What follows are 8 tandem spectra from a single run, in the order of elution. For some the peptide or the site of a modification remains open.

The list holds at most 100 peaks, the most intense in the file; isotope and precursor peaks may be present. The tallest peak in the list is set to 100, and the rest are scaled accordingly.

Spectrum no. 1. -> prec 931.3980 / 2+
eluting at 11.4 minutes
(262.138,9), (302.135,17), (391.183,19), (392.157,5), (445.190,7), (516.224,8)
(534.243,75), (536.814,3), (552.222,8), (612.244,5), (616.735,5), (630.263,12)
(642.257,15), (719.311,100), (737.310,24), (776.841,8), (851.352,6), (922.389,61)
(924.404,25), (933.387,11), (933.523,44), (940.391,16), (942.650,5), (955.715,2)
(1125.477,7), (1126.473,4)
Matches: unassigned

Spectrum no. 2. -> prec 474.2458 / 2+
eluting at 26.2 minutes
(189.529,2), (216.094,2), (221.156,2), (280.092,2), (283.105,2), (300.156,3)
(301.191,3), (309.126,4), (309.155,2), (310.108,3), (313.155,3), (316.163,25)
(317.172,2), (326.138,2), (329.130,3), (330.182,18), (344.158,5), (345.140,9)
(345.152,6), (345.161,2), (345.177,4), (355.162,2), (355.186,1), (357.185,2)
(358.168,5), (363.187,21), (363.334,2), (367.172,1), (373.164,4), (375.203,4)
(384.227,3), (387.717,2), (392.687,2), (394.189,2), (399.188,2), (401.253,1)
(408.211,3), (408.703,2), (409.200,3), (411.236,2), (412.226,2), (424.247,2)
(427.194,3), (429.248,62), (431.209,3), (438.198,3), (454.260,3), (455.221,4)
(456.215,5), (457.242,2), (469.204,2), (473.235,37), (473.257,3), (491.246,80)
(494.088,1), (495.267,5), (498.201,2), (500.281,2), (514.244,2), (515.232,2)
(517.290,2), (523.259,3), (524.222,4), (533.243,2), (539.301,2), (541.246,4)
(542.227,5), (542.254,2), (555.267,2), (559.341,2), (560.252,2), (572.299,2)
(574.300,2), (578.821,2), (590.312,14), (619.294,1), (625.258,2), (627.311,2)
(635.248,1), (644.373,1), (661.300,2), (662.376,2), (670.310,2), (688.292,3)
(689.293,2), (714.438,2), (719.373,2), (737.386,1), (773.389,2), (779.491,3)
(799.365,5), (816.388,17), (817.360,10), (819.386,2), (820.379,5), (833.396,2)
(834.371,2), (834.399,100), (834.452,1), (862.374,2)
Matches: unidentified

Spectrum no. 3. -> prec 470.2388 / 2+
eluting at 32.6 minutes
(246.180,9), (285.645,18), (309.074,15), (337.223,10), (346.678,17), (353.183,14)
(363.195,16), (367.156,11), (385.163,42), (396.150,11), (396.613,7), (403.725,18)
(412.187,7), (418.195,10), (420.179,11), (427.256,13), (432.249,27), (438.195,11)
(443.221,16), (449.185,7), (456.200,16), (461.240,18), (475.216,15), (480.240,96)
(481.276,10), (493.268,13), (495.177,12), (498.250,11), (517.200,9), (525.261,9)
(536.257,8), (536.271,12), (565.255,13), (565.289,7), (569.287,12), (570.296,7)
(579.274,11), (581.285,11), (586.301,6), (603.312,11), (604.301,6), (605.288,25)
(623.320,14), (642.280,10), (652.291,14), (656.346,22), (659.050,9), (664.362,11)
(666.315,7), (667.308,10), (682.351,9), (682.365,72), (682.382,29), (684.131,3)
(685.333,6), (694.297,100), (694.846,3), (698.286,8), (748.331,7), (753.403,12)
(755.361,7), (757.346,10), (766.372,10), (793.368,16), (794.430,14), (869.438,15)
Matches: not identified

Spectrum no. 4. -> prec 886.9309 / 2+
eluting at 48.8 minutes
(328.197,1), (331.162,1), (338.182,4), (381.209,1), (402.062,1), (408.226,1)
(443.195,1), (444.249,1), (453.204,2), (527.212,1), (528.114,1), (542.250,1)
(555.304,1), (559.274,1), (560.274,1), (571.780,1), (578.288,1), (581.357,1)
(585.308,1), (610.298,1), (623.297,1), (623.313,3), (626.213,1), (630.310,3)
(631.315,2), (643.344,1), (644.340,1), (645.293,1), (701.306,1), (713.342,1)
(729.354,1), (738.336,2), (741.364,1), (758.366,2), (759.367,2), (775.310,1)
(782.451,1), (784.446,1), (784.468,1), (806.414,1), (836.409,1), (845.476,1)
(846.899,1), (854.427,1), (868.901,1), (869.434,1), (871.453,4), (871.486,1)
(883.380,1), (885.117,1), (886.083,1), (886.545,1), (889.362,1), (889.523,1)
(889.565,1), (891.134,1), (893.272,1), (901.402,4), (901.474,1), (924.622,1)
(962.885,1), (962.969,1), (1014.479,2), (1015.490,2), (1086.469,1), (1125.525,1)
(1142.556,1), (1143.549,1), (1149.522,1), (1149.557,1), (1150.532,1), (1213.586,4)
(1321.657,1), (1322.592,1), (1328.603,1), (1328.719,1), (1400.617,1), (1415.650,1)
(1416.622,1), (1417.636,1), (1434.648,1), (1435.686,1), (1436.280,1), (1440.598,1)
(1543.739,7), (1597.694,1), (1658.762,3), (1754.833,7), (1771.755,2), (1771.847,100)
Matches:
* LDKSDAQIYDGLDYR selected as M+1, probability 90%
Fragment assignments: y(2) 338.182 | y(3) 453.204 | y(5) 623.313 | y(6) 738.336 | y(7) 901.402 | y(8) 1014.479 | y(9) 1142.556 | y(9)++ 571.780 | y(10) 1213.586 | y(11) 1328.603 | y(12) 1415.650 | y(13) 1543.739 | y(14) 1658.762 | b(4) 444.249 | b(5) 559.274 | b(6) 630.310 | b(7) 758.366 | b(8) 871.453 | b(10) 1149.557 | y(7)-H2O 883.380 | y(9)-NH3 1125.525 | b(5)-NH3 542.250 | b(8)-NH3 854.427 | b(13)-NH3 1417.636 | parent 1771.847 | internal-DKS 331.162 | b(5) isotope 560.274 | b(6) isotope 631.315 | b(7) isotope 759.367 | y(8) isotope 1015.490 | y(9) isotope 1143.549

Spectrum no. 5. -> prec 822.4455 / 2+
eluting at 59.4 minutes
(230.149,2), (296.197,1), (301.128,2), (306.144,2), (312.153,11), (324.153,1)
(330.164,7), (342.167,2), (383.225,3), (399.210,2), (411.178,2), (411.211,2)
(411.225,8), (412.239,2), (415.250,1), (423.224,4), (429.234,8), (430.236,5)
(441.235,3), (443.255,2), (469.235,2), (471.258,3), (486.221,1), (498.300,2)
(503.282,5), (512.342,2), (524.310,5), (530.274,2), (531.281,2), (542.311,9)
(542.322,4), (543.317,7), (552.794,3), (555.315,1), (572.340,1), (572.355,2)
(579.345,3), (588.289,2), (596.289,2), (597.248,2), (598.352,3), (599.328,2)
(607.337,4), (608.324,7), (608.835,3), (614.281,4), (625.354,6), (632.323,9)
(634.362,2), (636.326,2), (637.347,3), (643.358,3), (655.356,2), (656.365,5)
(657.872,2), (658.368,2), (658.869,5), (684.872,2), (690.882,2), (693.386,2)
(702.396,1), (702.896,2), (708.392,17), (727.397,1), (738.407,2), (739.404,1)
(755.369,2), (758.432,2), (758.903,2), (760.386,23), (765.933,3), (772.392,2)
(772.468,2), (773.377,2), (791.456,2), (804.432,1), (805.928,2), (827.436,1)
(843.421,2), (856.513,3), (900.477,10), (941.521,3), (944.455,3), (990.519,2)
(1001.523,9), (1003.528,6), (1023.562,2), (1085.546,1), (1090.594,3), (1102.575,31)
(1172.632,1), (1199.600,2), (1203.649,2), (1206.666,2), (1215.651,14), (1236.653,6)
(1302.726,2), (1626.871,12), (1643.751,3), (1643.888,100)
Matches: no reliable match

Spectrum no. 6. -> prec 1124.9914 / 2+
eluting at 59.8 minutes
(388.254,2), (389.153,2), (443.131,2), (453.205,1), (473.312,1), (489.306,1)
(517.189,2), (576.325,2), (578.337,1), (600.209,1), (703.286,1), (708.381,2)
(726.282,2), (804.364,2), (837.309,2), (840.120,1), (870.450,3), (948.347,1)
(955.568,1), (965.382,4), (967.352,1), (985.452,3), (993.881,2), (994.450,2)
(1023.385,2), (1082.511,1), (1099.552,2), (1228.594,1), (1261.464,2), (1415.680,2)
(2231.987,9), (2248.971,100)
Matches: no confident match

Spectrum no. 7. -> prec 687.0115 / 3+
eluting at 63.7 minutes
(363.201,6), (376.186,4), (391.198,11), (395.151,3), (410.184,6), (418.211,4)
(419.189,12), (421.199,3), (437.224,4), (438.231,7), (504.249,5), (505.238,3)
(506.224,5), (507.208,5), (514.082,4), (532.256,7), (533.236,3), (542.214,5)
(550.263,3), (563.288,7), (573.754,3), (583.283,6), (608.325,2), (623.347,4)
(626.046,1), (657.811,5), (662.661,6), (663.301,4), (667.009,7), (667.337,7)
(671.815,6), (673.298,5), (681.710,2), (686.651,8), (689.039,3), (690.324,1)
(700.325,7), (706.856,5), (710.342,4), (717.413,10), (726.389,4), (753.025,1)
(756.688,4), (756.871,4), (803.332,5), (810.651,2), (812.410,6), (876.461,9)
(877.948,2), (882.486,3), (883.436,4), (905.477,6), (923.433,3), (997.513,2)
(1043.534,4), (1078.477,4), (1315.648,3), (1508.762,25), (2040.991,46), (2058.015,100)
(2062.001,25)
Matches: none found

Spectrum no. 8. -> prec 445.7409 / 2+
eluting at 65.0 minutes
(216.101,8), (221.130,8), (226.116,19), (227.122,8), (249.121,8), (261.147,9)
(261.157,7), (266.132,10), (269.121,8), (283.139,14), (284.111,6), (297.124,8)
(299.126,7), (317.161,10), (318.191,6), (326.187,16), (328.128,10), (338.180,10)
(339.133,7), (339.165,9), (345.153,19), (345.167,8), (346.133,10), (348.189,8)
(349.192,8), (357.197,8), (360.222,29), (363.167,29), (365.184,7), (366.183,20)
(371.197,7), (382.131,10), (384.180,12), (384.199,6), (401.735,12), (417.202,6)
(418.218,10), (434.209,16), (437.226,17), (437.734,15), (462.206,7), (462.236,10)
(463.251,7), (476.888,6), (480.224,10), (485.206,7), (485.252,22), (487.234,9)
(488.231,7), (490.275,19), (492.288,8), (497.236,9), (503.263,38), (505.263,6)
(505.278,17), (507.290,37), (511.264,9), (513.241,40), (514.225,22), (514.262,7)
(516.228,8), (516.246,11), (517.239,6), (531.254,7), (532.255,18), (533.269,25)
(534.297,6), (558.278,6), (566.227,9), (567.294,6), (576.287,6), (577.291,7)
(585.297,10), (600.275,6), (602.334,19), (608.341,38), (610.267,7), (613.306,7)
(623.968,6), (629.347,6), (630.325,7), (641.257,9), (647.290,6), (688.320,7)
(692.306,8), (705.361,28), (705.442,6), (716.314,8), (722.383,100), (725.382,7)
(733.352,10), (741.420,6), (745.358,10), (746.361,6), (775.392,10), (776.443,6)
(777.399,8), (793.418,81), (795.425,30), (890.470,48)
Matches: unknown

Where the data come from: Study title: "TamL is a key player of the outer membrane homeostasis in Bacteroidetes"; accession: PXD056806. Source organism: Flavobacterium johnsoniae. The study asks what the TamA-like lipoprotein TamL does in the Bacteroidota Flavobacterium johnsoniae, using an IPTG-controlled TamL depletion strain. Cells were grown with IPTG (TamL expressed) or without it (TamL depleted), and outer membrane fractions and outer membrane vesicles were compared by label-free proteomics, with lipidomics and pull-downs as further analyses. Sample conditions: medium: CYE medium. Protein digestion was performed with trypsin. MS used: timsTOF Pro.